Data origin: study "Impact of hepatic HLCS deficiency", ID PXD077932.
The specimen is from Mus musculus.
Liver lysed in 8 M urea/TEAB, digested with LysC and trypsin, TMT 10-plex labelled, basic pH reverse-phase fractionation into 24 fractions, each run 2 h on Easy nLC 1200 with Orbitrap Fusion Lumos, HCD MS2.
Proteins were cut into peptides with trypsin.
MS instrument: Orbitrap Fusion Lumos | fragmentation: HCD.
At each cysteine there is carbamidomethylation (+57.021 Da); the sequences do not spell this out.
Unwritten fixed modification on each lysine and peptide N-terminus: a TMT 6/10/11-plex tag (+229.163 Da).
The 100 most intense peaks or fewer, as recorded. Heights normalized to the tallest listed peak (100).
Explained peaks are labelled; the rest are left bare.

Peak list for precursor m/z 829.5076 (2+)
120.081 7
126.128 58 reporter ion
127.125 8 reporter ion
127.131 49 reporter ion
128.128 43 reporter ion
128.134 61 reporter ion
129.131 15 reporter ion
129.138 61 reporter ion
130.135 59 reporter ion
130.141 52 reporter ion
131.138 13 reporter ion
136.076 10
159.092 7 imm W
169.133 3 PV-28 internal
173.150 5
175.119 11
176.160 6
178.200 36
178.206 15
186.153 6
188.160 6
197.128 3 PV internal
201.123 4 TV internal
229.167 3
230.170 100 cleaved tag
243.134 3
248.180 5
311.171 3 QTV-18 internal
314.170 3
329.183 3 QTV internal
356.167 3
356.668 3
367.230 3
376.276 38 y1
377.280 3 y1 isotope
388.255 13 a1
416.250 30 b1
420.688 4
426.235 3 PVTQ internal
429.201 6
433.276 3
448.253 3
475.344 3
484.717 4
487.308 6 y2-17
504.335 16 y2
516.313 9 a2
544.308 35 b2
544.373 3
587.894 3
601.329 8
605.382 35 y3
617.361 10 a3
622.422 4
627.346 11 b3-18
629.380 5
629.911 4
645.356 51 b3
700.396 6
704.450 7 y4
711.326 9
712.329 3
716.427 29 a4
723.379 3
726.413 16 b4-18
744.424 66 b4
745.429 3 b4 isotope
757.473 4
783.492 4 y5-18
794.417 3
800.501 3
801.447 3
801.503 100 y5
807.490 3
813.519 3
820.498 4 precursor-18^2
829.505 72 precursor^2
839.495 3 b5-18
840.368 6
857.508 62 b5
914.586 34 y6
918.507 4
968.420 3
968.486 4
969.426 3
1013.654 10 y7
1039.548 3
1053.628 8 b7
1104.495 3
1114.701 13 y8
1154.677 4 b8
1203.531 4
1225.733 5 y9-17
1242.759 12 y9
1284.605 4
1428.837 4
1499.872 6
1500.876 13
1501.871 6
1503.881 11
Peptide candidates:
  WQTVLPVTQK, 0.99
Formula: C72[13C]8H130N16[15N]2O19
Calculated mass: 1656.9969 Da
Precursor error: +2.3 ppm
Explained intensity: 81%
Cleavages seen: 9 of 9
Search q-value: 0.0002
Taxon: Mus musculus